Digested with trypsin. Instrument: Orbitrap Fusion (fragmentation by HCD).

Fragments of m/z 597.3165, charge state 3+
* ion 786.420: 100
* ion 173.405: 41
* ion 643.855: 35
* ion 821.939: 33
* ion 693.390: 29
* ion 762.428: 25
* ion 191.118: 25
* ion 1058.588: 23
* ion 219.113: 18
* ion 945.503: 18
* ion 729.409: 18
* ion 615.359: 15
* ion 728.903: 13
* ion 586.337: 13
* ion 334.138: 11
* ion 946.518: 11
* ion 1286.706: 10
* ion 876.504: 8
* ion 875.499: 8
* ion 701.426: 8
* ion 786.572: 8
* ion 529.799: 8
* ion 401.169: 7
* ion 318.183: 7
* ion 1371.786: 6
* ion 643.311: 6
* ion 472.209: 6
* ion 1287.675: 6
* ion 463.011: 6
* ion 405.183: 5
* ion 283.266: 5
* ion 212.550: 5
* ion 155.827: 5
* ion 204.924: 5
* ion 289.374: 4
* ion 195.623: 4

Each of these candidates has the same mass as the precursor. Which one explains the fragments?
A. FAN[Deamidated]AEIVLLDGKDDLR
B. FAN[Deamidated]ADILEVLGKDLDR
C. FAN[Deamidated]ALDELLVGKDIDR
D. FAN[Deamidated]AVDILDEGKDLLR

Candidate D, FAN[Deamidated]AVDILDEGKDLLR. Matched b and y ions by option: 7 for A, 7 for B, 7 for C and 14 for D.

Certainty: almost certain, 99%
What each peak is: 191.118 a2, 219.113 b2, 334.138 b3, 401.169 int(N[Deamidated]AVD), 405.183 b4, 529.799 y9 2+, 586.337 y10 2+, 643.855 y11 2+, 693.390 y12 2+, 701.426 y6, 728.903 y13 2+, 729.409 y13 2+ 13C, 786.420 y14 2+, 821.939 y15 2+, 945.503 y8, 1058.588 y9, 1286.706 y11